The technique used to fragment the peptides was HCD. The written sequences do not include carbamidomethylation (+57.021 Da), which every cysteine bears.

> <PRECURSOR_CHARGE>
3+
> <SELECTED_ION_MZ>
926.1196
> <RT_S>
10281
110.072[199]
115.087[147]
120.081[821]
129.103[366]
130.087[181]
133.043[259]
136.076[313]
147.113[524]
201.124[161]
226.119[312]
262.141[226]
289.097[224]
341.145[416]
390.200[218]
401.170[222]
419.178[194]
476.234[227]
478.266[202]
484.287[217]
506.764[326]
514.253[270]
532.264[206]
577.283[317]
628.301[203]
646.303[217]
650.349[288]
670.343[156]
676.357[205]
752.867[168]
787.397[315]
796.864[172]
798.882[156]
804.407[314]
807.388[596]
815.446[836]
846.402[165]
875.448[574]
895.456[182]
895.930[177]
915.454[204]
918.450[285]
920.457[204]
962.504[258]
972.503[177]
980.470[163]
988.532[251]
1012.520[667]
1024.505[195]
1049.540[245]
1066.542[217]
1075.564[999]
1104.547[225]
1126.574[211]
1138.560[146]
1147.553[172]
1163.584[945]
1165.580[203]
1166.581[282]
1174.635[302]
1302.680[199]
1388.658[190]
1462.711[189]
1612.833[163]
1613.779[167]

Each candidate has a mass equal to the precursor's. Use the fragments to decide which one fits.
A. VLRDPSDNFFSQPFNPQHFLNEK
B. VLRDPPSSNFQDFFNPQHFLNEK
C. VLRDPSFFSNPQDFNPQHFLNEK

Choice C, VLRDPSFFSNPQDFNPQHFLNEK. For the b and y ions, the match counts are 9 for A, 9 for B and 13 for C.

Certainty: high
Ion assignments:
* 110.072 = immonium H
* 120.081 = immonium F
* 129.103 = y1-H2O
* 130.087 = y1-NH3
* 147.113 = y1
* 226.119 = int(PQ)
* 341.145 = int(PQD)
* 390.200 = y3
* 484.287 = b4
* 506.764 = y8++
* 650.349 = y5
* 798.882 = y13-NH3++
* 807.388 = y13++
* 815.446 = b7
* 962.504 = b8
* 1012.520 = y8
* 1049.540 = b9
* 1163.584 = b10
* 1388.658 = y11
* 1613.779 = y13